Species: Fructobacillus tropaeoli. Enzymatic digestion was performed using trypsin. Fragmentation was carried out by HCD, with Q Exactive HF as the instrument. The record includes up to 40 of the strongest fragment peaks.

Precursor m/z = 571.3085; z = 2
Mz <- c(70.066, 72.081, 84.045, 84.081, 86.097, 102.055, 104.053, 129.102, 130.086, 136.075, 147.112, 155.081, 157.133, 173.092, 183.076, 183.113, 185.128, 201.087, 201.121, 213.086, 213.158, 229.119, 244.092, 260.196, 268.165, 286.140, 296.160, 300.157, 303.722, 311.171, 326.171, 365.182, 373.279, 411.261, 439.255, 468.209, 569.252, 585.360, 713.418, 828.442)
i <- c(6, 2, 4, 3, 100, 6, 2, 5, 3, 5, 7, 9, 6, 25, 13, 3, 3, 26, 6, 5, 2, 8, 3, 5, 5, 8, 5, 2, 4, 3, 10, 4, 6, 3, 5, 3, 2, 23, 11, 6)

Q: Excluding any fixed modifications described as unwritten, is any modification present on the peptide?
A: No, none to report.

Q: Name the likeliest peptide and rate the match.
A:
1) EALDGAPDLLK | firm, 99%

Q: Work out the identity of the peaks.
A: 70.066 P immonium; 84.045 E-H2O immonium; 84.081 K-NH3 immonium; 86.097 L/I immonium; 102.055 a1; 129.102 y1-H2O; 130.086 y1-NH3; 147.112 y1; 157.133 int AL-CO; 173.092 a2; 183.076 b2-H2O; 185.128 int AL; 201.087 b2; 201.121 int LD-CO; 213.086 int PD; 229.119 int LD; 244.092 int DGA; 260.196 y2; 286.140 int LDG; 296.160 b3-H2O; 300.157 int ALD; 326.171 int PDL; 373.279 y3; 439.255 int PDLL; 468.209 b5-H2O; 585.360 y5; 713.418 y7; 828.442 y8

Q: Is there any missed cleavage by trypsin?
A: No missed cleavages.

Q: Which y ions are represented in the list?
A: y1, y2, y3, y5, y7 and y8.

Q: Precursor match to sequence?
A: From the calculated m/z, 571.3086, an error of -0.2 ppm follows.